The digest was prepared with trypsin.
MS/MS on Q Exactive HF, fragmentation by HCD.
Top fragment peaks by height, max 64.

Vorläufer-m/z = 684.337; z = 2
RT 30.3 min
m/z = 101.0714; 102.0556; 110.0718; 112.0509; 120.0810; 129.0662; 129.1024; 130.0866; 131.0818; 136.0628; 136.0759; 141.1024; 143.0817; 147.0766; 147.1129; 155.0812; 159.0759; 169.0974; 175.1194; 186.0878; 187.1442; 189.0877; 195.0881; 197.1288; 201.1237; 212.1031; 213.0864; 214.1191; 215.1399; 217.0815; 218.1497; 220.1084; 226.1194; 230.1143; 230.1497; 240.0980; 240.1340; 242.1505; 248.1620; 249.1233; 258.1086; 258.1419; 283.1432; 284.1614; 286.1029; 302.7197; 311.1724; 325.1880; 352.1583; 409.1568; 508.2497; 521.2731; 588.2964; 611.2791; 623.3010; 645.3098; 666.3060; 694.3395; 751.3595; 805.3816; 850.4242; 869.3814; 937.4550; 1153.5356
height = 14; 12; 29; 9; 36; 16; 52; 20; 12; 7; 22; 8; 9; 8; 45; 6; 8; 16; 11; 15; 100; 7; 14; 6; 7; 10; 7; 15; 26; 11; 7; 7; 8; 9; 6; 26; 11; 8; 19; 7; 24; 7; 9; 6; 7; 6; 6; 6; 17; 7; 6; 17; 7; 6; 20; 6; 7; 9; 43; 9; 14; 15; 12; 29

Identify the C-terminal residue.
Lysine (K)

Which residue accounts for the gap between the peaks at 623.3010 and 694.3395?
Gap of 71.0385 observed, consistent with residue mass 71.0371 for alanine (A).

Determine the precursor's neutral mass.
1366.659 Da, the result of (m/z minus 1.00728) times 2.

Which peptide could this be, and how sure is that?
1. TISESVGAGSGSSTK - confident

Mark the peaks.
a2+ (187.14), y1-H2O+ (129.10), y1+ (147.11), y9+ (751.36), y13+ (1153.54), b2+ (215.14), y7+ (623.30), y1-NH3+ (130.09), y2+ (248.16), int(GAG) (186.09), y10+ (850.42), Imm-E (102.06), y11+ (937.46), y8+ (694.34), b2-H2O+ (197.13), b3-H2O+ (284.16), y2-H2O+ (230.15)

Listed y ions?
y1, y2, y7, y8, y9, y10, y11 and y13.

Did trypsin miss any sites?
No.

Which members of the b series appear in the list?
b2.

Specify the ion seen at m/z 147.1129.
Peak m/z 147.1129 -> y1+: the last residue (K), charge 1+.